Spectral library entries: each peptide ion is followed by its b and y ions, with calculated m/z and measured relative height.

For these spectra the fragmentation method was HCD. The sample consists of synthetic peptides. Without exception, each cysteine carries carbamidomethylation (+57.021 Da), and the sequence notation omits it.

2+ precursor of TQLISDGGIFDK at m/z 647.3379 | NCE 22
```
{1064.562, 67%} = y10+
{1032.536, 1%} = b10+
{951.478, 44%} = y9+
{885.468, 2%} = b9+
{838.394, 57%} = y8+
{751.362, 9%} = y7+
{658.341, 2%} = b6+
{636.335, 8%} = y6+
{596.814, 3%} = y11++
{579.314, 1%} = y5+
{543.314, 3%} = b5+
{532.785, 2%} = y10++
{522.292, 1%} = y4+
{456.282, 20%} = b4+
{409.208, 7%} = y3+
{343.198, 61%} = b3+
{262.140, 5%} = y2+
{230.114, 100%} = b2+
{147.113, 2%} = y1+
```

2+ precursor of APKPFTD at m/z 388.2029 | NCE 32
```
{704.361, 29%} = y6+
{642.361, 9%} = b6+
{607.309, 65%} = y5+
{541.313, 26%} = b5+
{479.214, 89%} = y4+
{394.245, 3%} = b4+
{382.161, 10%} = y3+
{352.684, 100%} = y6++
{297.192, 9%} = b3+
{235.092, 46%} = y2+
{169.097, 16%} = b2+
{134.045, 57%} = y1+
```

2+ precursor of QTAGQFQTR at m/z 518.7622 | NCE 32
```
{908.458, 19%} = y8+
{807.411, 100%} = y7+
{736.374, 73%} = y6+
{679.352, 22%} = y5+
{551.294, 87%} = y4+
{404.225, 31%} = y3+
{358.172, 12%} = b4+
{301.151, 2%} = b3+
{276.167, 25%} = y2+
{230.114, 13%} = b2+
{175.119, 24%} = y1+
```

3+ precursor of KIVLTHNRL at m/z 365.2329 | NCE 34
```
{852.505, 11%} = y7+
{753.437, 69%} = y6+
{640.353, 100%} = y5+
{539.305, 61%} = y4+
{483.298, 11%} = y8++
{454.339, 3%} = b4+
{426.756, 36%} = y7++
{402.246, 67%} = y3+
{377.222, 40%} = y6++
{341.255, 6%} = b3+
{320.680, 64%} = y5++
{288.203, 7%} = y2+
{270.156, 61%} = y4++
{242.186, 6%} = b2+
{132.102, 9%} = y1+
```

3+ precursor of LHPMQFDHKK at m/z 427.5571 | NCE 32
```
{1030.514, 2%} = y8+
{933.461, 23%} = y7+
{802.421, 17%} = y6+
{674.362, 19%} = y5+
{607.302, 2%} = b5+
{584.290, 1%} = y9++
{527.294, 13%} = y4+
{515.761, 29%} = y8++
{479.243, 3%} = b4+
{467.234, 6%} = y7++
{412.267, 25%} = y3+
{401.714, 1%} = y6++
{348.203, 1%} = b3+
{275.208, 12%} = y2+
{251.150, 100%} = b2+
{206.637, 4%} = y3++
{147.113, 12%} = y1+
```

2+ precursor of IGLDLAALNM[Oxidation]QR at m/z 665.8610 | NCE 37
```
{1217.631, 10%} = y11+
{1160.609, 4%} = y10+
{1047.525, 26%} = y9+
{932.498, 28%} = y8+
{819.414, 100%} = y7+
{748.377, 92%} = y6+
{677.340, 50%} = y5+
{654.382, 4%} = b7+
{583.345, 4%} = b6+
{564.256, 50%} = y4+
{512.308, 4%} = b5+
{450.213, 12%} = y3+
{410.211, 6%} = y7++
{399.224, 84%} = b4+
{303.178, 16%} = y2+
{284.197, 16%} = b3+
{175.119, 30%} = y1+
{171.113, 80%} = b2+
```